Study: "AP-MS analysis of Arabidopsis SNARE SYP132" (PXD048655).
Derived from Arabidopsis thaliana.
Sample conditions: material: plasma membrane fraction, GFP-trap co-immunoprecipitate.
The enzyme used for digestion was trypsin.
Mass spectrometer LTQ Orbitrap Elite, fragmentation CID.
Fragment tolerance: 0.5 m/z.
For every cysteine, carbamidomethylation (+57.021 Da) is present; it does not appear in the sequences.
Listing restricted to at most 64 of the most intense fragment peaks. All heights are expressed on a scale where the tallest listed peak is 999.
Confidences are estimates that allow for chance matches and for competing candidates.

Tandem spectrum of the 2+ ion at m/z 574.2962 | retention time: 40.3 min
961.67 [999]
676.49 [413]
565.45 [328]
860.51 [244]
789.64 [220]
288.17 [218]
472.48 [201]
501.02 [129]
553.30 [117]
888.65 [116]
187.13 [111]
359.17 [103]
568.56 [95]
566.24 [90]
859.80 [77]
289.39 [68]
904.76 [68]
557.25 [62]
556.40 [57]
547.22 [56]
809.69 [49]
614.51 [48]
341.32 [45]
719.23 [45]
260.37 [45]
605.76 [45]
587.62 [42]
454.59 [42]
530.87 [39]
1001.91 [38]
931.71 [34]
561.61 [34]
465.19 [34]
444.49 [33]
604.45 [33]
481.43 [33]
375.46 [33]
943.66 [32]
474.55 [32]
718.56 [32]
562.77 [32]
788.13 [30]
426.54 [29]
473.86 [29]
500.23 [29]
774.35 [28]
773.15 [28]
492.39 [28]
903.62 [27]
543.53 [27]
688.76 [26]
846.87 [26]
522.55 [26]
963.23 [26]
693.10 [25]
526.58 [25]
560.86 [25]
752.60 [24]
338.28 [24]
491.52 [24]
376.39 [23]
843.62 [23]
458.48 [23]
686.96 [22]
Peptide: SVGDLN(deam)SVDLK - firm
Formula: C48H82N12O20 | Precursor mass error: +0.9 ppm | Matched intensity: 60% | Backbone bonds with an ion: 8 of 10 | Neutral mass: 1146.578 Da | Residues the ladder does not order: S1-V2, L10-K11
Explained peaks:
mz,ion
187.13,b2+
260.37,y2+
341.32,b4-H2O+
359.17,b4+
375.46,y3+
472.48,b5+
474.55,y4+
543.53,y5-H2O+
561.61,y5+
565.45,precursor-H2O++
587.62,b6+
676.49,y6+
789.64,y7+
860.51,a9+
888.65,b9+
904.76,y8+
943.66,y9-H2O+
961.67,y9+